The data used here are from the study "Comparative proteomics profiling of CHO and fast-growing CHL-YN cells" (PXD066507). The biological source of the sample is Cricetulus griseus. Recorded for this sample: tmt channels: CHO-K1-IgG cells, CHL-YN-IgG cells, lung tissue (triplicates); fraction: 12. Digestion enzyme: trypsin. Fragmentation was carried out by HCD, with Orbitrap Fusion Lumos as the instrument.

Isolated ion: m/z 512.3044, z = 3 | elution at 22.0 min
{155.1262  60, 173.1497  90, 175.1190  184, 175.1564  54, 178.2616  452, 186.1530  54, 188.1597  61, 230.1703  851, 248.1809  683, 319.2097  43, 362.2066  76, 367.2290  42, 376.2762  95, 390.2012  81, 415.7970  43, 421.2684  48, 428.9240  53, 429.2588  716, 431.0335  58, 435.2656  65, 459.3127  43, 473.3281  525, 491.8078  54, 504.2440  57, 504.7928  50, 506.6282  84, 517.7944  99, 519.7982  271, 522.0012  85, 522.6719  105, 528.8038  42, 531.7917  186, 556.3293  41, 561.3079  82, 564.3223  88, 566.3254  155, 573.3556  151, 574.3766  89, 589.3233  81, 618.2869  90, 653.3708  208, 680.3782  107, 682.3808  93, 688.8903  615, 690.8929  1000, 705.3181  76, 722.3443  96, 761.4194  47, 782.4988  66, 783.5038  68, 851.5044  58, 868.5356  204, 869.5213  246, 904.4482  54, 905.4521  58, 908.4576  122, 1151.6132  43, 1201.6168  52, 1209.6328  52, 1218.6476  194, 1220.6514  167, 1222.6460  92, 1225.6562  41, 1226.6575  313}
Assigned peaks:
m/z 376.2762: y1 +K(tmt)
m/z 473.3281: y2 +P
m/z 415.7970: y3^2 +K(tmt)
m/z 459.3127: y4^2 +S
m/z 573.3556: y6^2 +NN
m/z 390.2012: b1 +(tmt)-C(cam)
m/z 504.2440: b2 +N
m/z 618.2869: b3 +N
m/z 705.3181: b4 +S
m/z 531.7917: b5^2 +K(tmt)
m/z 362.2066: a1
m/z 506.6282: prec-17^3
m/z 230.1703: cleaved tag
Possible sequences:
1. (tmt)-C(cam)NNSK(tmt)PK(tmt) (confidence 0.90)
Modifications: a TMT 6/10/11-plex tag on the N-terminus, carbamidomethylation on C1, a TMT 6/10/11-plex tag on K5 and a TMT 6/10/11-plex tag on K7; Calculated monoisotopic mass: 1533.8906 Da; Mass error: +0.5 ppm; Explained intensity: 23%; Cleavages seen: 6 of 6; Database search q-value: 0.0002; Observed mass: 1533.891 Da; Residues the ladder does not order: none